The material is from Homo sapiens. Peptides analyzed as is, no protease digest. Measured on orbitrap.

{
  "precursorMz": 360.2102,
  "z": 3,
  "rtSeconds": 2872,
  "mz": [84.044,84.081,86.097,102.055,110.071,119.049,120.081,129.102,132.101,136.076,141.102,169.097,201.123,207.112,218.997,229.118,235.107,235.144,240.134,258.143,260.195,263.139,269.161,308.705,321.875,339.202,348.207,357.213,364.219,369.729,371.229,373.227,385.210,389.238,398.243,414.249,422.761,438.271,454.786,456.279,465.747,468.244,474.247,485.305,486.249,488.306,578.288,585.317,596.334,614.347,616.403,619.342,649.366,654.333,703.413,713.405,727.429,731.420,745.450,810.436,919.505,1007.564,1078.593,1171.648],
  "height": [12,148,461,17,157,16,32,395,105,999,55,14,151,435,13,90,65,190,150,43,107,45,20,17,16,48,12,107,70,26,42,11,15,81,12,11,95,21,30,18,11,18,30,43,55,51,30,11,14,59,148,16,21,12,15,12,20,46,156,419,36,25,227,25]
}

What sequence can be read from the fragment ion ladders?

The precursor sits at m/z 360.2102 with charge 3+, so the neutral mass is 1077.609 Da.

In the y series, reading runs from the C-terminus and begins at water plus a proton (19.018):
y1 132.101: +113.083 = L/I
y2 260.195: +128.094 = K
y3 389.238: +129.043 = E
y4 488.306: +99.068 = V
y5 616.403: +128.097 = K
y6 745.450: +129.047 = E
y8 1007.564: +262.114 = a gap that could be D + F, or V + Y
Subtracting the last y ion from MH+: 71.05 = A

Together the steps give A[262.114]EKVEKL, with each open stretch written as its mass. I and L are not distinguished.

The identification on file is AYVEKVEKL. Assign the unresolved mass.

YV weighs 262.132, for the gap of 262.114.
Total: 1077.607 Da calculated, 1077.609 Da from the precursor.

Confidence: 99%
Labelled peaks:
- y1+, 132.101
- y2+, 260.195
- y3+, 389.238
- y4+, 488.306
- y5+, 616.403
- y5++, 308.705
- y6+, 745.450
- y6++, 373.227
- y7++, 422.761
- y8+, 1007.564
- b2+, 235.107
- y3-H2O+, 371.229
- y6-H2O+, 727.429
- y6-H2O++, 364.219
- y7-NH3++, 414.249
- b8-NH3++, 465.747
- a2+, 207.112
- internal VE-CO, 201.123
- internal VE, 229.118
- internal YV-CO, 235.144
- internal EK-H2O, 240.134
- internal EK, 258.143
- internal YV, 263.139
- internal VEK-H2O, 339.202
- internal VEK, 357.213
- internal VEKV, 456.279
- internal KVEK, 485.305
- immonium E-H2O, 84.044
- immonium K-NH3, 84.081
- immonium L/I, 86.097
- immonium E, 102.055
- immonium Y, 136.076